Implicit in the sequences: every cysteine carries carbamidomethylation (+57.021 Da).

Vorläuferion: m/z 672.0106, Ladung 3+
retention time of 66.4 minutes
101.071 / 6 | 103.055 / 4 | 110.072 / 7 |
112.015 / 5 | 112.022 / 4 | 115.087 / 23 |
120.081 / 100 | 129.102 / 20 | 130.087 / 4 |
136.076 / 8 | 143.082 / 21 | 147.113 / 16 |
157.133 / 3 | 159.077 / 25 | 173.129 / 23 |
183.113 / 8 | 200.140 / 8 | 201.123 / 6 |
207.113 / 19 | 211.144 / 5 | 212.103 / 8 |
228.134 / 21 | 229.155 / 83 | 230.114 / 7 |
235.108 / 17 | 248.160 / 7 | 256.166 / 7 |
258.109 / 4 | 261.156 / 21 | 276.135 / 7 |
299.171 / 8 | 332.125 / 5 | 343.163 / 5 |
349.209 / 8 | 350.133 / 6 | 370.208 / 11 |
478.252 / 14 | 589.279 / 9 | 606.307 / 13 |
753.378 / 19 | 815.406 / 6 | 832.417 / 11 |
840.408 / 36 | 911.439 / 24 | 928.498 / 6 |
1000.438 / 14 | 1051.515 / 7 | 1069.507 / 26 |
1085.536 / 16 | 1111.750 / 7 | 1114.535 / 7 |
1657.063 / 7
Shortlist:
  AALNIDSFISAASFQETTK - very strong, 99%
Modifications: none
Monoisotopic mass: 2013.0055 Da
Bonds covered: 13 of 18
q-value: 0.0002
Observed mass: 2013.010 Da
Stretches of unproven order: I5-F8, S10-A11
Peak annotations: 101.07 = imm(Q), 115.09 = a(2), 120.08 = imm(F), 129.10 = y(1)-H2O, 130.09 = y(1)-NH3, 143.08 = b(2), 147.11 = y(1), 159.08 = SA internal, 173.13 = IS-CO internal, 183.11 = IS-H2O internal, 200.14 = LN-CO internal, 201.12 = IS internal, 207.11 = SF-CO internal, 212.10 = SAA-H2O internal, 228.13 = LN internal, 230.11 = SAA internal, 235.11 = SF internal, 248.16 = y(2), 256.17 = b(3), 258.11 = QE internal, 276.14 = FQ internal, 299.17 = ALN internal, 332.13 = DSF-H2O internal, 343.16 = NID internal, 349.21 = y(3), 350.13 = DSF internal, 370.21 = b(4), 478.25 = y(4), 589.28 = y(5)-NH3, 606.31 = y(5), 753.38 = y(6), 815.41 = b(8)-NH3, 832.42 = b(8), 840.41 = y(7), 911.44 = y(8), 1051.52 = y(10)-H2O, 1069.51 = y(10)

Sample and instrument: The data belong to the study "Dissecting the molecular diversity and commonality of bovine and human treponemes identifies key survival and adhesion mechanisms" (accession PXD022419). Sample conditions: organism: Treponema pedis; material: cell pellet. Enzyme used for proteolysis: trypsin. Note that the instrument was Q Exactive.